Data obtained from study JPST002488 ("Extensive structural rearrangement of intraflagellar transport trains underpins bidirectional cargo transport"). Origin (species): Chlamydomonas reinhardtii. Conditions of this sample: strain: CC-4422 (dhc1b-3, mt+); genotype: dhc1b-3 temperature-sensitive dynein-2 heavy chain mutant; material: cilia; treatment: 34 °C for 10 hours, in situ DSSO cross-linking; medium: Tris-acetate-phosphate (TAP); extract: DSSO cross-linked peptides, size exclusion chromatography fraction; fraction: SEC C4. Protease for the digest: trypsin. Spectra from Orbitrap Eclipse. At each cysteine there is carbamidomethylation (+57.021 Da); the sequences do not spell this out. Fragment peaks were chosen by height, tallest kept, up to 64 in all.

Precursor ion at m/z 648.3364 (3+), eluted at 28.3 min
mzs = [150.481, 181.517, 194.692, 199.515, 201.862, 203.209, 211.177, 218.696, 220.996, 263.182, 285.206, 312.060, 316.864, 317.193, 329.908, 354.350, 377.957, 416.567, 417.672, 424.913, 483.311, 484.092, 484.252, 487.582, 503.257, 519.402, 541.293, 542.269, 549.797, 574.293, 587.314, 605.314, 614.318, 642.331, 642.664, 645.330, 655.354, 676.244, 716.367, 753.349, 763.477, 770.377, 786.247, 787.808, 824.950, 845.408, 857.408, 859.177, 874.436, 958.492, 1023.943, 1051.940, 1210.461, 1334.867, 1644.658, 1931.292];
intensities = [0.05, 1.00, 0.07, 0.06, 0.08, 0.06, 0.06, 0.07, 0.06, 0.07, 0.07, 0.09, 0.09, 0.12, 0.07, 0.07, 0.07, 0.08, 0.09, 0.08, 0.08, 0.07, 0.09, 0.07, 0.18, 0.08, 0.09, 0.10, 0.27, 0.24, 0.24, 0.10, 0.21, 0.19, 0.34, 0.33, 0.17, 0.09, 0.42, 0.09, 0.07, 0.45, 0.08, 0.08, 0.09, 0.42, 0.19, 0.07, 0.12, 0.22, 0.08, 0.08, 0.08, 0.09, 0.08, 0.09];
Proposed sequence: QRQELDSKLEAAAADAAR (secure)
Modifications: none; Chemical formula: C79H135N27O30; Monoisotopic mass: 1941.9868 Da; Precursor mass error: +0.3 ppm; Cleavages seen: 11 of 17; From protein: Uncharacterized protein (CHLRE_11g467580v5, A0A2K3D7D0); Location: 1069-1086; Taxon: Chlamydomonas reinhardtii; Measured neutral mass: 1941.987 Da; Order taken from the database: Q1-E4, A14-D15, A16-R18
Annotation: y(3) 317.193, y(5) 503.257, y(6) 574.293, y(7) 645.330, y(8) 716.367, y(9) 845.408, y(10) 958.492, y(12)^2+ 587.314, b(4) 542.269, b(5) 655.354, b(6) 770.377, b(7) 857.408, b(9)^2+ 549.797, b(10)^2+ 614.318, b(6)-17 753.349, b(8)-18^2+ 484.252, b(10)-18^2+ 605.314, precursor-18^3+ 642.331, precursor-17^3+ 642.664